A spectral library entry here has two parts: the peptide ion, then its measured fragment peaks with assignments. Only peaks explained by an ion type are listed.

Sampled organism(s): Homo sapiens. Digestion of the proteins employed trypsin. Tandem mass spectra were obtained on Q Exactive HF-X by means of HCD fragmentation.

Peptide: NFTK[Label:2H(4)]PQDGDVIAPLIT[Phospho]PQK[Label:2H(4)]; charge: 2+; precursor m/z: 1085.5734
1696.908 = 20.8 (b(16)-H3PO4+), 1675.863 = 50.3 (y(15)+)
1613.883 = 14.3 (b(15)+), 1577.887 = 92.3 (y(15)-H3PO4+)
1352.769 = 13.5 (y(13)-H3PO4+), 1335.721 = 19.4 (y(12)+)
1290.647 = 22.6 (b(12)+), 1237.759 = 13.0 (y(12)-H3PO4+)
1219.617 = 19.1 (b(11)+), 1163.686 = 13.0 (y(10)+)
1036.581 = 100.0 (prec-H3PO4++), 1007.480 = 9.8 (b(9)+)
966.634 = 9.4 (y(9)-H3PO4+), 951.514 = 18.1 (y(8)+)
906.031 = 11.6 (y(17)-H3PO4++), 880.484 = 27.0 (y(7)+)
855.505 = 20.5 (y(16)-H3PO4++), 853.548 = 15.4 (y(8)-H3PO4+)
838.431 = 11.4 (y(15)++), 835.424 = 10.5 (b(7)+)
789.441 = 9.0 (y(15)-H3PO4++), 782.507 = 25.2 (y(7)-H3PO4+)
720.397 = 7.2 (b(6)+), 459.285 = 16.0 (y(4)-H3PO4+)
376.250 = 55.8 (y(3)+), 363.167 = 36.4 (b(3)+)
262.118 = 65.0 (b(2)+), 234.175 = 50.1 (internal-TK[Label:2H(4)])
234.123 = 9.4 (a(2)+), 226.119 = 20.9 (internal-PQ)
Chance of being right: 99%